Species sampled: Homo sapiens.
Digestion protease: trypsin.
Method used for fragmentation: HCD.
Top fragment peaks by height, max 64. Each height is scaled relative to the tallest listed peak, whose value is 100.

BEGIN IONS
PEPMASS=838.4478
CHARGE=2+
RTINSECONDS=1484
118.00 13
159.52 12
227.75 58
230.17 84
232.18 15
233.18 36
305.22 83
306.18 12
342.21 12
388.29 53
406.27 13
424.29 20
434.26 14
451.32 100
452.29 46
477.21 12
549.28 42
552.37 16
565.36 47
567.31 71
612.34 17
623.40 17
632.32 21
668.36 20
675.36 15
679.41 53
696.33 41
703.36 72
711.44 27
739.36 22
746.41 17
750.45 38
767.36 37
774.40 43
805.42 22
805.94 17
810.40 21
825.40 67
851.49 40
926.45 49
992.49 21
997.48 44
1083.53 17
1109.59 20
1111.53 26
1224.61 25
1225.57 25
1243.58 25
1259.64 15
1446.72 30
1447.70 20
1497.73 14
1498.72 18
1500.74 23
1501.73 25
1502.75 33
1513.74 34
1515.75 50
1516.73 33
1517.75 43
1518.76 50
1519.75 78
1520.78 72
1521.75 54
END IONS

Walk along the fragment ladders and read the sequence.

The precursor's neutral mass is 1674.881 Da, given m/z 838.4478 and charge 2+.

y ladder, read from the C-terminal end, beginning with water plus a proton (19.018):
y1 451.32: +432.30 = K(+304.21)
y2 565.36: +114.04 = N
y3 679.41: +114.05 = N
y4 750.45: +71.04 = A
y5 851.49: +101.04 = T
y7 1109.59: +258.10 = a gap consistent with E + E
y8 1224.61: +115.02 = D
Subtract the last y ion from the whole peptide (MH+): 451.28 = F with the terminal +304.21

Series: b; read from: N-terminus; start: a proton (1.007):
b1 452.29: +451.28 = F with the terminal +304.21
b2 567.31: +115.02 = D
b4 825.40: +258.09 = a gap consistent with E + E
b5 926.45: +101.05 = T
b6 997.48: +71.03 = A
b7 1111.53: +114.05 = N
b8 1225.57: +114.04 = N
The whole peptide (MH+ - H2O) lies 432.31 above the last b ion, matching K(+304.21)

Combined: (tmtpro)-FD{258.09}TANNK(tmtpro). These steps give only the mass of each gap.

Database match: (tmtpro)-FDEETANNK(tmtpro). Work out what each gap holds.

The gap of 258.09 is EE, calculated 258.085.
Whole peptide: calculated 1674.871 Da, measured 1674.881.

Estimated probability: 0.90
Peaks accounted for:
305.22	tag ion
424.29	a(1)
451.32	y(1)
452.29	b(1)
565.36	y(2)
567.31	b(2)
668.36	a(3)
679.41	y(3)
750.45	y(4)
825.40	b(4)
851.49	y(5)
926.45	b(5)
997.48	b(6)
1083.53	a(7)
1109.59	y(7)
1111.53	b(7)
1224.61	y(8)
1225.57	b(8)